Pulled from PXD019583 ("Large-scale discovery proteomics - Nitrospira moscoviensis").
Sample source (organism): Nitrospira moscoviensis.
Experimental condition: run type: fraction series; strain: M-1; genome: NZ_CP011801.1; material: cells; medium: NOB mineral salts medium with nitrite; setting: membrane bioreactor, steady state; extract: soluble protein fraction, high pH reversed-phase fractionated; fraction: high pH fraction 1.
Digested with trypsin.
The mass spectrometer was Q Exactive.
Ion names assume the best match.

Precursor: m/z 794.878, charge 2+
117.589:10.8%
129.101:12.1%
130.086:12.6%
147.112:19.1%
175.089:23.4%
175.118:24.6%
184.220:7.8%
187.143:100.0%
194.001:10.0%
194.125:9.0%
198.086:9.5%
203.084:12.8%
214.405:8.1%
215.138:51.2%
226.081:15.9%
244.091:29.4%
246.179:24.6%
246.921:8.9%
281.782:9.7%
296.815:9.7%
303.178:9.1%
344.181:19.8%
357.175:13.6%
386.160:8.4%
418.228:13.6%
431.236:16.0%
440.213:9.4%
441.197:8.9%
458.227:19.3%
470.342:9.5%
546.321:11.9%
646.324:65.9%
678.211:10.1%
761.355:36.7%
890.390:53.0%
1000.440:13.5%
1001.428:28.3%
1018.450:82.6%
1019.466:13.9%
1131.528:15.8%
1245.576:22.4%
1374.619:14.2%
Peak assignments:
m/z 175.12: y1 +R
m/z 303.18: y2 +Q
m/z 431.24: y3 +Q
m/z 646.32: y6 +GSA
m/z 761.36: y7 +D
m/z 890.39: y8 +E
m/z 1018.45: y9 +Q
m/z 1131.53: y10 +I
m/z 1245.58: y11 +N
m/z 1374.62: y12 +E
m/z 215.14: b2 +TL
m/z 344.18: b3 +E
m/z 458.23: b4 +N
m/z 1000.44: b9
m/z 1001.43: y9-NH3
m/z 440.21: b4-H2O
m/z 441.20: b4-NH3
m/z 187.14: a2
m/z 226.08: EN-H2O internal
m/z 244.09: EN internal
m/z 357.18: LEN internal
Leading candidate: TLENIQEDGSAQQR - 99%
Chemical formula: C63H105N21O27 | Intensity explained: 72% | Measured neutral mass: 1587.741 Da | Order not fixed by the main ion series: T1-L2, S10-A11